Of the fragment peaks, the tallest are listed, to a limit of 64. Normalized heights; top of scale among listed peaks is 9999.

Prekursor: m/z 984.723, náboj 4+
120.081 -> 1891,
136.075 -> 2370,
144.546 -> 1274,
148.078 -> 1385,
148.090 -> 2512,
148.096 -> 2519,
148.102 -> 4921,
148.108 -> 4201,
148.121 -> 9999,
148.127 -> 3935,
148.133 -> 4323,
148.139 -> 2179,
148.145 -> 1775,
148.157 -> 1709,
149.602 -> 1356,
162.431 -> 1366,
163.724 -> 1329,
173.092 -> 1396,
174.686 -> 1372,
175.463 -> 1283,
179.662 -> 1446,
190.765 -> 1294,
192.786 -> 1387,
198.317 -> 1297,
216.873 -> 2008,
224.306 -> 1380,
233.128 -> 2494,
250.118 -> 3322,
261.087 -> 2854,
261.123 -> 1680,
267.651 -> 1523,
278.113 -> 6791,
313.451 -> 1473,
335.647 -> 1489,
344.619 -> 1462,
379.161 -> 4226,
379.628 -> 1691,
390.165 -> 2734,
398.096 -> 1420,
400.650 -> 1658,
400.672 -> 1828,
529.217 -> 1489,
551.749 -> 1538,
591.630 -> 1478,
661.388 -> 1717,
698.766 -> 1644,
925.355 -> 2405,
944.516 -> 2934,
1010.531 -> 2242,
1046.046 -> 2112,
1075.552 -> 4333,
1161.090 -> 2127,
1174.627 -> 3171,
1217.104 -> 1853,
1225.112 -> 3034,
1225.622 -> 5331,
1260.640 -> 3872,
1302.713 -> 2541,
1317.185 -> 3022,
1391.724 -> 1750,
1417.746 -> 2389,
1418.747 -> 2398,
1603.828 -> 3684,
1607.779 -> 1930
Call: NYTPYEGDESFLAGATEATTTLWDKVMEGVKLENR
Conf.: 0.90
Other possibilities: none found
Mods: none; Formula: C173H263N43O60S; Calculated mass: 3934.8571 Da; Protein match: Formate acetyltransferase 1 (pflB, P09373); Residues: 33-67; Residues whose order the peaks leave open: N1-Y2, P4-F11, G14-A15, T16-E17, T19-L22, E28-R35
Identified fragments: 944.516 = y8; 1075.552 = y9; 1174.627 = y10; 1302.713 = y11; 1417.746 = y12; 1603.828 = y13; 1010.531 = y17(2+); 1046.046 = y18(2+); 1161.090 = y20(2+); 1225.112 = y22(2+); 1260.640 = y23(2+); 1317.185 = y24(2+); 278.113 = b2; 379.161 = b3; 261.087 = b2-NH3; 250.118 = a2; 390.165 = PYE internal; 120.081 = imm F; 136.075 = imm Y; 1225.622 = y22(2+) isotope; 1418.747 = y12 isotope

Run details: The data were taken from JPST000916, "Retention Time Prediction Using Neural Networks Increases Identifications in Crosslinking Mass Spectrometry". The sample comes from Escherichia coli. Protease: trypsin. Measurements were performed with Q Exactive as the instrument.